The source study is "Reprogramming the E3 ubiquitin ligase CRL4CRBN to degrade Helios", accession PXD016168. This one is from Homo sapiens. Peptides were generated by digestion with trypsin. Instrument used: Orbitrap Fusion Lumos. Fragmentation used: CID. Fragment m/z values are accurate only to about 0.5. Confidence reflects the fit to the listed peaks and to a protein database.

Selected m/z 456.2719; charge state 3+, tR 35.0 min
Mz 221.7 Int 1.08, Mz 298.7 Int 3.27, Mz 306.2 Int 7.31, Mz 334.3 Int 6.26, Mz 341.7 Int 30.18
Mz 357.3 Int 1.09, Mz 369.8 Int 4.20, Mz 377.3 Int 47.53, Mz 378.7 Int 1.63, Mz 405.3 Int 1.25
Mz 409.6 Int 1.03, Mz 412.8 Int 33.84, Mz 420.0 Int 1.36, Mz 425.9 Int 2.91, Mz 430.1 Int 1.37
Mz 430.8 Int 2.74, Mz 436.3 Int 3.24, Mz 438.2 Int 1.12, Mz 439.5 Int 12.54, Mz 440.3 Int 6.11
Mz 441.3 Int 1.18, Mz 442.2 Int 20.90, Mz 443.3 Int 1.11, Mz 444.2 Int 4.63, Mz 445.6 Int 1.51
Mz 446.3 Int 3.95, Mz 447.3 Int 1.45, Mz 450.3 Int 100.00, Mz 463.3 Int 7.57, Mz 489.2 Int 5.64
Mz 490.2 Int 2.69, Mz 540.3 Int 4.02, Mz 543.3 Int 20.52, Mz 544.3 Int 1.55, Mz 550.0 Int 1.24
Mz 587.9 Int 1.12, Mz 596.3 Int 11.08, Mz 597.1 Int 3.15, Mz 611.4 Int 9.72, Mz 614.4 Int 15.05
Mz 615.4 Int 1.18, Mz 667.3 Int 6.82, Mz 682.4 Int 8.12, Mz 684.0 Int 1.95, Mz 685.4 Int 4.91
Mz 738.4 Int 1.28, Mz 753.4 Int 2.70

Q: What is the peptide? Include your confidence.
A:
1. [+229.1629]-PAAAAAAATPAVR [0.99]

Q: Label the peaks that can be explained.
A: 298.7 y6-H2O++, 334.3 y7-H2O++, 341.7 b6++, 369.8 y8-H2O++, 377.3 b7++, 412.8 b8++, 442.2 y4+, 443.3 y4+ M+1, 463.3 b9++, 540.3 b4+, 543.3 y5+, 544.3 y5+ M+1, 596.3 y6-H2O+, 611.4 b5+, 614.4 y6+, 615.4 y6+ M+1, 667.3 y7-H2O+, 682.4 b6+, 685.4 y7+, 753.4 b7+